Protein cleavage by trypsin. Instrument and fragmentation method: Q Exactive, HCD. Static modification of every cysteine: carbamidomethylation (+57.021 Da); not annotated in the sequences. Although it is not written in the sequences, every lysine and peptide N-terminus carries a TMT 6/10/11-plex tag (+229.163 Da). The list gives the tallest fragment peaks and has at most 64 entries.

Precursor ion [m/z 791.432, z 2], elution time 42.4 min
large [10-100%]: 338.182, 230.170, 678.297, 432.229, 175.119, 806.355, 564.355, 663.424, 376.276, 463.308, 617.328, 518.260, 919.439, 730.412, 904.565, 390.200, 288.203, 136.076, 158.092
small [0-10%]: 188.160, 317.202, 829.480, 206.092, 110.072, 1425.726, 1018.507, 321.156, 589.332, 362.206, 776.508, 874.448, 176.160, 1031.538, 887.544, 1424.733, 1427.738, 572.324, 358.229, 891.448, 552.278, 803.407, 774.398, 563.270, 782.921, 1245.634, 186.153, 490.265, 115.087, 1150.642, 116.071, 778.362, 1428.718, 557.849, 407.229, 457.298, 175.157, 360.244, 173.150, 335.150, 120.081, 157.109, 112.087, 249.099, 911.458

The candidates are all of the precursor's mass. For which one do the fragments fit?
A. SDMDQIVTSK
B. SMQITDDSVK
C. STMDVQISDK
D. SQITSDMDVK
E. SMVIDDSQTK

Answer: A, SDMDQIVTSK. Number of matched b and y ions: 14 for A, 2 for B, 3 for C, 2 for D and 2 for E.

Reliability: confident, 99%
Fragment annotation:
230.170 intact tag
317.202 b1
376.276 y1
432.229 b2
463.308 y2
563.270 b3
564.355 y3
663.424 y4
678.297 b4
776.508 y5
778.362 a5
782.921 parent-NH3++
806.355 b5
887.544 y6-NH3
891.448 a6
904.565 y6
919.439 b6
1018.507 b7
1150.642 y8